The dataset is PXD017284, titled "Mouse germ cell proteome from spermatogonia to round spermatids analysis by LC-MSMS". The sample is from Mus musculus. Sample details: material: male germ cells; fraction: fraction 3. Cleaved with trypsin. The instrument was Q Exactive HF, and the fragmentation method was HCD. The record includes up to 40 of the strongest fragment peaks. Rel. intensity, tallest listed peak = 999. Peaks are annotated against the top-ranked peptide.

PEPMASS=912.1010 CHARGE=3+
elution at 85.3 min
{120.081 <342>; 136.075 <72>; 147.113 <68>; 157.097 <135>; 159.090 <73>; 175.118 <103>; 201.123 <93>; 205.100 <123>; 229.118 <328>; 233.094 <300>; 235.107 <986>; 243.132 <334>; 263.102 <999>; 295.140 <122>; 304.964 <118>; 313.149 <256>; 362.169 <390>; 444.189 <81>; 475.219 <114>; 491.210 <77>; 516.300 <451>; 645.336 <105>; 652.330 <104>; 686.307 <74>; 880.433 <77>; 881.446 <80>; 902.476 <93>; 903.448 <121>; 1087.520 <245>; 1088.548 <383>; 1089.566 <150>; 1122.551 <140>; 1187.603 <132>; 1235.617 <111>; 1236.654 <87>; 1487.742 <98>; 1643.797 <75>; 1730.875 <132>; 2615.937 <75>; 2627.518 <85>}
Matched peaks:
y1 175.118
y4 516.300
y5 645.336
y7 902.476
y8 1088.548
y9 1187.603
y11 1487.742
y18(2+) 1122.551
b2 263.102
b3 362.169
b4 491.210
a2 235.107
VE-CO internal 201.123
VE internal 229.118
LE internal 243.132
PSQ-H2O internal 295.140
PSQ internal 313.149
PSQM internal 444.189
imm(F) 120.081
imm(W) 159.090
Suggested sequence: DFVEAPSQMLENWVWEKEPLMR
Estimated confidence: very likely
PTMs: none
Monoisotopic mass: 2733.2931 Da
Precursor error: -4.4 ppm
Backbone bonds with an ion: 10 of 21
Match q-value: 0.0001
Observed mass: 2733.281 Da
Residues whose order the peaks leave open: D1-F2, A5-E11, N12-W13, E16-K17, P19-M21
Likely co-fragmented peptide: TMLELLNQLDGFEATK (2+, m/z 911.96): y1 147.113, b2 233.094, b4 475.219, y6 652.330, y8 880.433, y11 1235.617